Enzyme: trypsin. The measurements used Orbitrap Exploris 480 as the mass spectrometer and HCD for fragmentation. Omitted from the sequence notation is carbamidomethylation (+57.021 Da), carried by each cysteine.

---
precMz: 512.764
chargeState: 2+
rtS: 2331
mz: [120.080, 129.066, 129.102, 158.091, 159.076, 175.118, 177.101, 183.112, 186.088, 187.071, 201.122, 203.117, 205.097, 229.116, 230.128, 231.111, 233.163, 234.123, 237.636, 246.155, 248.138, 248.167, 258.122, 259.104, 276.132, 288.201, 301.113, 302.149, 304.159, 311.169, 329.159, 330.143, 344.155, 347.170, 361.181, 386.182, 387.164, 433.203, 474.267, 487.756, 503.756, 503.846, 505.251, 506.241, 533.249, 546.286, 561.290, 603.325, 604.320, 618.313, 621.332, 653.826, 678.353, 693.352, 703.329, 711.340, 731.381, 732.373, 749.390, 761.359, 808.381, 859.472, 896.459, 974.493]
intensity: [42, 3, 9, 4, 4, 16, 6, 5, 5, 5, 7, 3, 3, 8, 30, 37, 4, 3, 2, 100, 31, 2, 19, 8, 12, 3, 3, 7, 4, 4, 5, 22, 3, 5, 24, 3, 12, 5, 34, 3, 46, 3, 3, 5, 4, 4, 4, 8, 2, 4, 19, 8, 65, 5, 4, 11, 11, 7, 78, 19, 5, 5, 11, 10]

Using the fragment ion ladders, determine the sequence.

The 2+ precursor at m/z 512.764 corresponds to a neutral mass of 1023.513 Da.

Beginning at water plus a proton (19.018), read the y ions from the C-terminus:
y1 175.118: +156.100 = R
y2 246.155: +71.037 = A
y3 361.181: +115.026 = D
y4 474.267: +113.086 = L/I
y5 621.332: +147.065 = F
y6 678.353: +57.021 = G
y7 749.390: +71.037 = A
y8 896.459: +147.069 = F
Last y ion to whole peptide (MH+): 128.06 = Q

b ladder as read from the N-terminus, with a proton (1.007) as the base:
b2 276.132: +275.125 = perhaps F + Q, or K + M(+15.99) (order unknown)
b3 347.170: +71.038 = A

The peptide QFAGFIDAR is the match, with a theoretical mass of 1023.514 Da. Caveat: nothing in these steps tells L from I.

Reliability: 0.99
Fragment ions: [(120.080, "F immonium"), (129.066, "internal AG"), (158.091, "y1-NH3+"), (159.076, "internal DA-CO"), (175.118, "y1+"), (177.101, "internal GF-CO"), (187.071, "internal DA"), (201.122, "internal ID-CO"), (205.097, "internal GF"), (229.116, "internal ID"), (237.636, "y4++"), (246.155, "y2+"), (248.138, "a2+"), (258.122, "b2-H2O+"), (259.104, "b2-NH3+"), (276.132, "b2+"), (311.169, "y5++"), (329.159, "b3-H2O+"), (330.143, "b3-NH3+"), (344.155, "y3-NH3+"), (347.170, "b3+"), (361.181, "y3+"), (386.182, "b4-H2O+"), (387.164, "b4-NH3+"), (433.203, "internal GFID"), (474.267, "y4+"), (503.756, "precursor-H2O++"), (533.249, "b5-H2O+"), (603.325, "y5-H2O+"), (621.332, "y5+"), (678.353, "y6+"), (731.381, "y7-H2O+"), (749.390, "y7+"), (761.359, "b7-H2O+"), (896.459, "y8+")]